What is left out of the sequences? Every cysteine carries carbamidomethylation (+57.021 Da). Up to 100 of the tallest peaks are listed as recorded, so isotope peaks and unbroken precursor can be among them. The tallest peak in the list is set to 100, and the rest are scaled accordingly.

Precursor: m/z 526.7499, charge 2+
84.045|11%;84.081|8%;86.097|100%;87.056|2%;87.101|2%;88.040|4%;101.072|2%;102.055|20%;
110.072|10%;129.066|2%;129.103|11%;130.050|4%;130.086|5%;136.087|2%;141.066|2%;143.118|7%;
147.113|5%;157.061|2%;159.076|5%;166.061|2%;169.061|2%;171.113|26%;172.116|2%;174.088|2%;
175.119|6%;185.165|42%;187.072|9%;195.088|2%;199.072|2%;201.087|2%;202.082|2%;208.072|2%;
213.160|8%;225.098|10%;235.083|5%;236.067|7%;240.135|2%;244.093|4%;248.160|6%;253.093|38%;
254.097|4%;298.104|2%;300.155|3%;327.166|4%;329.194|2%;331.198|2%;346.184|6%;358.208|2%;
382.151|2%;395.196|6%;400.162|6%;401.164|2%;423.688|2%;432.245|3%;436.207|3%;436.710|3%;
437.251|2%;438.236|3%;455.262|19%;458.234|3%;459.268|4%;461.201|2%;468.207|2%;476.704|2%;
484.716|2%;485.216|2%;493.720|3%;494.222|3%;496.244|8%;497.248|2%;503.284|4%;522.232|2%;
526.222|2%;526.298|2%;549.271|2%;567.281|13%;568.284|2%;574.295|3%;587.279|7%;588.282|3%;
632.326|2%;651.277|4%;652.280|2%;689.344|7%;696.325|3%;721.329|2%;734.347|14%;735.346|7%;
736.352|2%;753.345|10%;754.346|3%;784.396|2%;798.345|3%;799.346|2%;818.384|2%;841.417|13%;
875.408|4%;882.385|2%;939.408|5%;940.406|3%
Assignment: LGEGEATM[+15.9949]TK
Confidence: 99%
Next best: -
Mods: oxidation on M8; Elemental formula: C42H73N11O18S; Calculated monoisotopic mass: 1051.4856 Da; Precursor mass error: -0.3 ppm; Explained intensity: 47%; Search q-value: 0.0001; Source protein: Sorting nexin (SNX5, A0A671YP77); Measured neutral mass: 1051.485 Da; Order taken from the database: none
Peak identities:
imm(E-H2O)	84.045
imm(K-NH3)	84.081
imm(L/I)	86.097
imm(L/I) iso1	87.101
imm(E)	102.055
y1-H2O	129.103
y1-NH3	130.086
a2	143.118
y1	147.113
b2	171.113
b2 iso1	172.116
internal GEG	244.093
y2	248.160
b3	300.155
y3-CH4SO	331.198
y3	395.196
y4-CH4SO	432.245
y9-H2O^2	461.201
b5-H2O	468.207
y4	496.244
y4 iso1	497.248
y5-CH4SO	503.284
y5-H2O	549.271
y5	567.281
y5 iso1	568.284
y6-CH4SO	632.326
y7-CH4SO	689.344
y6	696.325
y7	753.345
y7 iso1	754.346
y8-CH4SO	818.384
y9-CH4SO	875.408
y8	882.385
y9	939.408
y9 iso1	940.406
Apparently also in the isolation window: VIGGSNAPPNK (2+), giving b2 213.160, y3 358.208, y4 455.262, y5 526.298, y8 784.396, y9 841.417

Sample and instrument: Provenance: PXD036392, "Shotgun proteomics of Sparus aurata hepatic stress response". Organism of origin: Sparus aurata. Conditions of this sample: material: liver; trial: net handling; time: 45 days. The proteins were cleaved with trypsin. The measurements were made on Q Exactive.